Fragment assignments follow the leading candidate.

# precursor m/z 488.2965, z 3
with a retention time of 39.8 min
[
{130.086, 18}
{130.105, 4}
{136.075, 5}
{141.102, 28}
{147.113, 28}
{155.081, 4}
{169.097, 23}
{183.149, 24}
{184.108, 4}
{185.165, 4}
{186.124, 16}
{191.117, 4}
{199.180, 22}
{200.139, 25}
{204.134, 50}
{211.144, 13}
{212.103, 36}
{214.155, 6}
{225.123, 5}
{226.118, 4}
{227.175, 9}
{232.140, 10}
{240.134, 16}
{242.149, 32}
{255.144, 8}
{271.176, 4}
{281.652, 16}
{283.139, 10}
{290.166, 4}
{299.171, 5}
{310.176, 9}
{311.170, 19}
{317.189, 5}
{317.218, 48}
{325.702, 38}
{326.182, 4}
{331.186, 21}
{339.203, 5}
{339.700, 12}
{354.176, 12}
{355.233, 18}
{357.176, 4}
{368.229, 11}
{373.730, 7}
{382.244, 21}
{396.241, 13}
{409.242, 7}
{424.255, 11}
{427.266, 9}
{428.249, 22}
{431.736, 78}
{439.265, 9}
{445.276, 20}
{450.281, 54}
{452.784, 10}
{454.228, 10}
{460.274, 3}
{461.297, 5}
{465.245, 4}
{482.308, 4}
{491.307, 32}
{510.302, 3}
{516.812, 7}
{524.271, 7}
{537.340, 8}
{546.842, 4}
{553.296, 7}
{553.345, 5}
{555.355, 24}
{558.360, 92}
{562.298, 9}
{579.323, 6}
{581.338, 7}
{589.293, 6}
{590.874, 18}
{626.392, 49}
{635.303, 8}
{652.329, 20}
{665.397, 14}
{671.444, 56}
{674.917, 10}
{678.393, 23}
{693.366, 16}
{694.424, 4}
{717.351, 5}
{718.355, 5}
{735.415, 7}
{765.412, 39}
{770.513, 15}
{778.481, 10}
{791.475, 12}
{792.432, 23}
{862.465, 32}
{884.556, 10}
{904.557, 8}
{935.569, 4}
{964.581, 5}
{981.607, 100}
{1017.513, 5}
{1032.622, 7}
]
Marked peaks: y1 at 147.113, y2 at 204.134, y3 at 317.218, y4 at 445.276, y5 at 558.360, y6 at 671.444, y7 at 770.513, y8 at 884.556, y9 at 981.607, y9++ at 491.307, y10++ at 555.355, y11++ at 590.874, y12++ at 626.392, y13++ at 674.917, y13+++ at 450.281, b3 at 212.103, b4 at 283.139, b5 at 354.176, b7 at 579.323, b7++ at 290.166, b8 at 693.366, b9 at 792.432, y1-NH3 at 130.086, y2-H2O at 186.124, y4-H2O at 427.266, y4-NH3 at 428.249, y9-NH3 at 964.581, y10-NH3++ at 546.842, b6-NH3 at 465.245, b7-NH3 at 562.298, b7-NH3++ at 281.652, a3 at 184.108, a4 at 255.144, a5 at 326.182, int. PA-CO at 141.102, int. GP at 155.081, int. PA at 169.097, int. IL-CO at 199.180, int. AK at 200.139, int. LQ-CO at 214.155, int. GPA at 226.118, int. IL at 227.175, int. PAA at 240.134, int. LQ at 242.149, int. AAK at 271.176, int. QIG at 299.171, int. PNV at 311.170, int. ILQ at 355.233, int. PAAK at 368.229, int. PNVI at 424.255, int. KPNV at 439.265, int. PNVIL at 537.340, int. PNVILQ at 665.397
Possible identities:
1. GGPAAKPNVILQIGK (99%)
Modifications: none | Chemical formula: C66H115N19O18 | Monoisotopic mass: 1461.8667 Da | Share of listed intensity explained: 66% | Cleavages seen: 13 of 14 | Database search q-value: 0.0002 | Protein: Activity-regulated cytoskeleton-associated protein (Arc, Q9WV31) | Position in protein: 19-33 | Taxon: Mus musculus | Observed mass: 1461.868 Da | Order not fixed by the main ion series: none

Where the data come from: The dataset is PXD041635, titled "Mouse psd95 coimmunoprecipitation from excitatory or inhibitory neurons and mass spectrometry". The sample was prepared from Mus musculus. Recorded for this sample: genotype: PSD95-GFP knock-in, Cre in vGAT inhibitory neurons; neuron type: inhibitory; extract: GFP nanobody pull-down of PSD95 complexes. Digestion: trypsin. Note that the data were acquired on LTQ with HCD fragmentation.